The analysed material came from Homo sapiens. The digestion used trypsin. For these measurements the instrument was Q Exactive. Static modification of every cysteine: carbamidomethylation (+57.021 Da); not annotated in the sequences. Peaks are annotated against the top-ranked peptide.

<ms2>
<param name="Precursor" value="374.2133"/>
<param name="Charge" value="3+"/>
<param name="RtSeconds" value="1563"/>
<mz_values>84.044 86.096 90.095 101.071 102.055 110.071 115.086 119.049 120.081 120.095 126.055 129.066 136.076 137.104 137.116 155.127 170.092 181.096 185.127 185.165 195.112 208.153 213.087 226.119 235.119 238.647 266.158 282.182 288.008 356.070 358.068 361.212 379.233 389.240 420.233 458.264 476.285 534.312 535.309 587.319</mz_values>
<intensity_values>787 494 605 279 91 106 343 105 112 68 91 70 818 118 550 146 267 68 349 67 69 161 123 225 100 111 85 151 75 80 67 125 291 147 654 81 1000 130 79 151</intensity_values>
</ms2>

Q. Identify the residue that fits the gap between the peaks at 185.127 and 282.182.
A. Observed 97.055, residue mass 97.053, matched to proline (P).

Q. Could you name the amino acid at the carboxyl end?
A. Arginine, R.

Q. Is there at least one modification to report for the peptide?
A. Yes, namely a heavy SILAC label on K1 and a heavy SILAC label on R10.

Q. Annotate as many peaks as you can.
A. 84.04: Imm-Q-NH3, 101.07: Imm-Q, 185.13: y1, 208.15: b2, 238.65: y4^2, 282.18: y2, 379.23: y3, 420.23: b4, 476.29: y4, 587.32: y5-NH3

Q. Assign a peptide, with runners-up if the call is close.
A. K[Label:13C(6)15N(2)]APDPQPPPR[Label:13C(6)15N(4)] (confidence 0.99)